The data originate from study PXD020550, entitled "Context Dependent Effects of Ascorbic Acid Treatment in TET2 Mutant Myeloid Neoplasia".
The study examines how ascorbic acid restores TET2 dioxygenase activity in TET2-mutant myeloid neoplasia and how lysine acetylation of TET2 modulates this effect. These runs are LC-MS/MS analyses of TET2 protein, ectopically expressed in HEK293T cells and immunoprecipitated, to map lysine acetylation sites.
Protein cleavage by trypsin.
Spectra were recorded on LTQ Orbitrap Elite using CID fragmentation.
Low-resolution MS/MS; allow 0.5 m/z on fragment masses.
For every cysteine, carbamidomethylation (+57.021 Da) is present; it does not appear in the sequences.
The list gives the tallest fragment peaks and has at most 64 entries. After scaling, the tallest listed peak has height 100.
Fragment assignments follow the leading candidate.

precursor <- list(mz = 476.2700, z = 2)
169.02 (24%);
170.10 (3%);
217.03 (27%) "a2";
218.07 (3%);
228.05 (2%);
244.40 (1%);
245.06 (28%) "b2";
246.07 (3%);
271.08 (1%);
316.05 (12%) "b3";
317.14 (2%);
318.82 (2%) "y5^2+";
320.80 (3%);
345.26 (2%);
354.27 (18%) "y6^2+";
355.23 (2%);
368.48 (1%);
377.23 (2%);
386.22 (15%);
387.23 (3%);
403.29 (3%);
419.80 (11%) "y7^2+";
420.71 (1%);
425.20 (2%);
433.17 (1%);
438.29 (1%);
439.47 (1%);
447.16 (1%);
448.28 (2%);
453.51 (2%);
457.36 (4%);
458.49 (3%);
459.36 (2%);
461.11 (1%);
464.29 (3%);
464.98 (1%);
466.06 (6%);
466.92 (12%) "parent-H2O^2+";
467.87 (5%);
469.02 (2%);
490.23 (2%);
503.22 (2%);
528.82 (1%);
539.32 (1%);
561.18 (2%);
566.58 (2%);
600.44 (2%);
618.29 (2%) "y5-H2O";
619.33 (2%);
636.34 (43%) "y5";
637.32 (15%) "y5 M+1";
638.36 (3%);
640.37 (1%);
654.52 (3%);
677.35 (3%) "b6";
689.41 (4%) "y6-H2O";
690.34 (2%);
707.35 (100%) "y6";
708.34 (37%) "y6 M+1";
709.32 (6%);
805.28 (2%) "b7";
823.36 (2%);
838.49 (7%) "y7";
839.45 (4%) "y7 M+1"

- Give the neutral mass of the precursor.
  With 1.00728 as the proton mass, (m/z − 1.00728) × 2 = 950.525 Da.

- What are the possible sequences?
  LMAPTYKK, secure, 99%